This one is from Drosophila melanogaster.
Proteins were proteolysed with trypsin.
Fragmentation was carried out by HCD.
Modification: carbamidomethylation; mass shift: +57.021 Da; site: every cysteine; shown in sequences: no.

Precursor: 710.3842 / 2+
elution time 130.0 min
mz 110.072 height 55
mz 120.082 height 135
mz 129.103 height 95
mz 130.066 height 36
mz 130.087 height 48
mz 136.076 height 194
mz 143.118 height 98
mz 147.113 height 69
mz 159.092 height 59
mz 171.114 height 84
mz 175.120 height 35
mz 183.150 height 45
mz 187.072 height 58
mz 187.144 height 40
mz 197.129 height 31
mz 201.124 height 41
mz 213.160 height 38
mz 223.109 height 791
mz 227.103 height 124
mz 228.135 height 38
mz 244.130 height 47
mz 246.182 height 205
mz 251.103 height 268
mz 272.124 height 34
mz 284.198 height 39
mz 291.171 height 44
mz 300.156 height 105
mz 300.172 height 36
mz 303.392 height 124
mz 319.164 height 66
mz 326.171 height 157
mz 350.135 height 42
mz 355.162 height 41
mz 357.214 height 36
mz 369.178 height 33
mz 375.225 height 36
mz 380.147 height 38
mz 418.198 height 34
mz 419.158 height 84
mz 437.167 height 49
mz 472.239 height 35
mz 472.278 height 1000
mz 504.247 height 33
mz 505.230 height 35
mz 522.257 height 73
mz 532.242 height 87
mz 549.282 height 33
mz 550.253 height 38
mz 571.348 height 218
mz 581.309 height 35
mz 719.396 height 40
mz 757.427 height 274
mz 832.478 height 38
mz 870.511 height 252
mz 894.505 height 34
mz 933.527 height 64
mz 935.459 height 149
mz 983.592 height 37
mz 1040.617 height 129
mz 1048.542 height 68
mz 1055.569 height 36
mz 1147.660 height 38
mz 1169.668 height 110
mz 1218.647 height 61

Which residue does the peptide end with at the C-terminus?
K (lysine).

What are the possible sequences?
{"SYEGLLWVPEVK": "99%"}

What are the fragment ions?
| m/z | ion |
|---|---|
| 129.103 | y1-18 |
| 130.087 | y1-17 |
| 136.076 | imm. Y |
| 143.118 | internal GL-28 |
| 147.113 | y1 |
| 159.092 | imm. W |
| 171.114 | internal GL |
| 187.072 | internal EG |
| 197.129 | internal VP |
| 223.109 | a2 |
| 227.103 | internal PE |
| 246.182 | y2 |
| 251.103 | b2 |
| 284.198 | internal GLL |
| 300.156 | internal EGL |
| 300.172 | internal LW |
| 326.171 | internal VPE |
| 350.135 | internal YEG |
| 357.214 | y3-18 |
| 375.225 | y3 |
| 380.147 | b3 |
| 419.158 | b4-18 |
| 437.167 | b4 |
| 472.278 | y4 |
| 522.257 | a5 |
| 532.242 | b5-18 |
| 550.253 | b5 |
| 571.348 | y5 |
| 757.427 | y6 |
| 870.511 | y7 |
| 983.592 | y8 |
| 1040.617 | y9 |
| 1169.668 | y10 |

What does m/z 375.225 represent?
m/z: 375.225 | Ion: y3 | Description: the last 3 residues (EVK), charge 1+